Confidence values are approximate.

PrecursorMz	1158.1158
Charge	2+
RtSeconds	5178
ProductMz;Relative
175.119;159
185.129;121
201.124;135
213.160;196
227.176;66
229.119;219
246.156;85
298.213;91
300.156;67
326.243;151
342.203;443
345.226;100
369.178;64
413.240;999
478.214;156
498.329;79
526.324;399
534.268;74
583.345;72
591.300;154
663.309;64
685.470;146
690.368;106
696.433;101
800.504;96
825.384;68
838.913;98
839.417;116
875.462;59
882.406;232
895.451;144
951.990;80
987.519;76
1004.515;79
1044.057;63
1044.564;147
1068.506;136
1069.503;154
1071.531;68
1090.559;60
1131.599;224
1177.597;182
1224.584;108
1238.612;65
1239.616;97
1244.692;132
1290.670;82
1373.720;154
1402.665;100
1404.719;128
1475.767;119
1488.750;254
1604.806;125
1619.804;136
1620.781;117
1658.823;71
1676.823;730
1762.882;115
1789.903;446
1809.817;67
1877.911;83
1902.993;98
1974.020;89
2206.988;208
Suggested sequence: DIIAILGMDELSEDDKLVVAR (0.99)
Theoretical neutral mass: 2314.2090 Da; Protein match: ATP synthase subunit beta (atpD, Q7NA94); Protein positions: 373-393; Organism: Photorhabdus laumondii
Explained peaks: 175.12 is y1 | 185.13 is IA internal | 201.12 is a2 | 213.16 is LV internal | 227.18 is II internal | 229.12 is b2 | 246.16 is y2 | 298.21 is IIA internal | 342.20 is b3 | 345.23 is y3 | 413.24 is b4 | 498.33 is a5 | 526.32 is b5 | 685.47 is y6 | 696.43 is b7 | 800.50 is y7 | 838.91 is y15++ | 839.42 is y15++ M+1 | 895.45 is y16++ | 951.99 is y17++ | 987.52 is y18++ | 1044.06 is y19++ | 1044.56 is y9 | 1071.53 is b10 | 1131.60 is y10 | 1244.69 is y11 | 1373.72 is y12 | 1488.75 is y13 | 1619.80 is y14 | 1658.82 is y15-H2O | 1676.82 is y15 | 1789.90 is y16 | 1902.99 is y17 | 1974.02 is y18

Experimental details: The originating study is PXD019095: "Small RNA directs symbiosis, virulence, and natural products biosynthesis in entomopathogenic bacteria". The sample was sourced from Photorhabdus laumondii. Enzyme used for proteolysis: trypsin. Instrument of acquisition: Q Exactive.